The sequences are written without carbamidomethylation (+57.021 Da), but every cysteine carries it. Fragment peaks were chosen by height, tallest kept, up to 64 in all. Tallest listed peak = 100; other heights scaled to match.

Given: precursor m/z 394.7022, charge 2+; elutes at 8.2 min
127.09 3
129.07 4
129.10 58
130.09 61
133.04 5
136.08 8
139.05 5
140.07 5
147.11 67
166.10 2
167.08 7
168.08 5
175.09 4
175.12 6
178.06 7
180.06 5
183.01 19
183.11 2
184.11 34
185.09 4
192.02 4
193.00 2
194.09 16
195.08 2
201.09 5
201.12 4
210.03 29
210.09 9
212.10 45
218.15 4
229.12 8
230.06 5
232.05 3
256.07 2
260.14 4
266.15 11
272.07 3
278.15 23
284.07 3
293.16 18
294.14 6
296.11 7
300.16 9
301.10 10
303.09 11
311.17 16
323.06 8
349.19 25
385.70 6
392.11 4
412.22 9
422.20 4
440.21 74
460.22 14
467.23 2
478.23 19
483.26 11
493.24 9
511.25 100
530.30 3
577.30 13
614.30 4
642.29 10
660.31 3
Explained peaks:
129.10	y1-H2O
130.09	y1-NH3
147.11	y1
183.11	internal T[Dehydrated]V
184.11	a2
194.09	b2-H2O
195.08	b2-NH3
201.09	internal EA
201.12	internal VE-CO
212.10	b2
229.12	internal VE
260.14	y2-H2O
278.15	y2
293.16	b3-H2O
294.14	b3-NH3
300.16	internal VEA
311.17	b3
349.19	y3
385.70	parent-H2O²⁺
412.22	a4
422.20	b4-H2O
440.21	b4
460.22	y4-H2O
478.23	y4
483.26	a5
493.24	b5-H2O
511.25	b5
577.30	y5
614.30	a6
642.29	b6
Sequence: QT[Dehydrated]VEAMK (high)
Calculated mass: 787.3898 Da; Bond coverage: 5 of 6; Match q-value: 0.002; From protein: Inter-alpha-trypsin inhibitor heavy chain H2 (ITIH2, P19823); Taxon: Homo sapiens; Neutral mass: 787.390 Da; Order not fixed by the main ion series: Q1-T2

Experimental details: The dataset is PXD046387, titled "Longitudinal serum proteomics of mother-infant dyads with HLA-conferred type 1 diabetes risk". organism=Homo sapiens. Serum diluted in 8 M urea, reduced (DTT), alkylated (IAA), trypsin digested, SepPak desalted; 500 ng on EASY-nLC 1200 with 40 cm C18 column, Q Exactive HF, data-dependent top-15 HCD. Sample details: material: cord blood serum; clinical group: HLA-conferred type 1 diabetes risk; time: birth. Digestion was done with trypsin. Acquisition: HCD on Q Exactive HF.